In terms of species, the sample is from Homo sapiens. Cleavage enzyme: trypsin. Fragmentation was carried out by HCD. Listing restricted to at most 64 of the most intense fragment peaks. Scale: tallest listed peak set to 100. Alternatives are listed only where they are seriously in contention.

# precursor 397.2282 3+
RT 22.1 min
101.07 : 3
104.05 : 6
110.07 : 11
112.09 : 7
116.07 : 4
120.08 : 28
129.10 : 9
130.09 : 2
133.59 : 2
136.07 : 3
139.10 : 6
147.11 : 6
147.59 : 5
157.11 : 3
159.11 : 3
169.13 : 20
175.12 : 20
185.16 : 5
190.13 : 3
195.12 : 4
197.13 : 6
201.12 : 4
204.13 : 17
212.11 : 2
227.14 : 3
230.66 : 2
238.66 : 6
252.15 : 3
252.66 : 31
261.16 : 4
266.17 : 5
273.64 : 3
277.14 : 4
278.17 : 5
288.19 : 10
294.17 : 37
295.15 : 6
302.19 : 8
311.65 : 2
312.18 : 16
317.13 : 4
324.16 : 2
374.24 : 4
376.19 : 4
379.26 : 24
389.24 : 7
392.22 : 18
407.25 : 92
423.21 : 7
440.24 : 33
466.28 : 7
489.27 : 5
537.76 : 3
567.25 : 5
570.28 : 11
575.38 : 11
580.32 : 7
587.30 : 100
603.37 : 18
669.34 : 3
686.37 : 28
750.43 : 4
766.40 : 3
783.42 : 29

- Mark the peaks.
  175.12 y1, 312.18 y2, 440.24 y3, 587.30 y4, 686.37 y5, 783.42 y6, 392.22 y6(2+), 294.17 b2, 147.59 b2(2+), 407.25 b3, 204.13 b3(2+), 252.66 b4(2+), 603.37 b5, 302.19 b5(2+), 750.43 b6, 157.11 y1-H2O, 295.15 y2-NH3, 423.21 y3-NH3, 212.11 y3-NH3(2+), 570.28 y4-NH3, 669.34 y5-NH3, 766.40 y6-NH3, 277.14 b2-NH3, 389.24 b3-H2O, 195.12 b3-H2O(2+), 266.17 a2, 379.26 a3, 575.38 a5, 169.13 int(PV-CO), 197.13 int(PV), 101.07 Imm-Q, 110.07 Imm-H, 112.09 Imm-R-NH3, 120.08 Imm-F

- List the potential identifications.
  RHLPVFQHR
Reliability: confident
Competing matches: n/a

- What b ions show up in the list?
  b2, b3, b4, b5 and b6.

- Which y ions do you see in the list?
  y1, y2, y3, y4, y5 and y6.

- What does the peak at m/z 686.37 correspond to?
  The ion at m/z 686.37 is y5, corresponding to the last 5 residues (VFQHR), charge 1+.